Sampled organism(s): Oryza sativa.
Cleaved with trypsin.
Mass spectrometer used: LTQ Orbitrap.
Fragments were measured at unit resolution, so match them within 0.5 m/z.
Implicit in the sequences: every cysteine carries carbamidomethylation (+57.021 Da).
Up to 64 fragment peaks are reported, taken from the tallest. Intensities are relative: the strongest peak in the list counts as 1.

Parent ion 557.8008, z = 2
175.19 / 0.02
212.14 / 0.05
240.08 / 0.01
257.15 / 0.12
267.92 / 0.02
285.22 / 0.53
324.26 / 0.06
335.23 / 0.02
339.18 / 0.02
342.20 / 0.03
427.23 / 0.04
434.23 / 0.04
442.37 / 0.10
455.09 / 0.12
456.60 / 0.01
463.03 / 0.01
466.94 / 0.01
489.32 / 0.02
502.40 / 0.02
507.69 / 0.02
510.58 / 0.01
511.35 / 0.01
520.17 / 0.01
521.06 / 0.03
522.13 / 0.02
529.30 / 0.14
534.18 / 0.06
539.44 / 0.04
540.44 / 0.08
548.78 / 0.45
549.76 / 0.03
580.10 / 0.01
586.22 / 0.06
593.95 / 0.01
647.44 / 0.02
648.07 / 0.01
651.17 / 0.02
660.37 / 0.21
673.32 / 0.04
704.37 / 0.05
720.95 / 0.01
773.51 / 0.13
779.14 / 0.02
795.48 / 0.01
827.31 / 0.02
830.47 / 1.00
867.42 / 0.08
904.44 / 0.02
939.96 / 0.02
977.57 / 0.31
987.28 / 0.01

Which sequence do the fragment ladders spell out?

The precursor sits at m/z 557.8008 with charge 2+, so the neutral mass is 1113.587 Da.

Start at 19.018 (water plus a proton) and follow the y series from the C-terminus:
y? 442.37: +423.35 = a gap, not read here
y? 529.30: +86.93 = S
y? 660.37: +131.07 = M
y? 773.51: +113.14 = L/I
y? 830.47: +56.96 = G
y? 977.57: +147.10 = F
Final y -> MH+: 137.02 = H

b series, read from the N-terminus, beginning at a proton (1.007):
b2 285.22: +284.21 = a gap that fits F + H, or H + M(+15.99), or K/Q + R (order open)
b3 342.20: +56.98 = G
b4 455.09: +112.89 = L/I
b5 586.22: +131.13 = M
b6 673.32: +87.10 = S
Subtracting water and the last b ion from MH+: 423.26 = a gap, not read here

Together the steps give HFGLMS(423.35 Da), with each open stretch written as its mass. L is written for L/I.

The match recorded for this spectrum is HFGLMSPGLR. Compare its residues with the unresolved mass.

423.35 = PGLR (calculated 423.259)
Whole peptide: calculated 1113.575 Da, measured 1113.587.

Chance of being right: 99%
Peak labels: 257.15 [a2]; 285.22 [b2]; 324.26 [b3-H2O]; 342.20 [b3]; 427.23 [a4]; 442.37 [y4]; 455.09 [b4]; 489.32 [y9^2+]; 529.30 [y5]; 548.78 [prec-H2O^2+]; 586.22 [b5]; 660.37 [y6]; 673.32 [b6]; 773.51 [y7]; 830.47 [y8]; 977.57 [y9]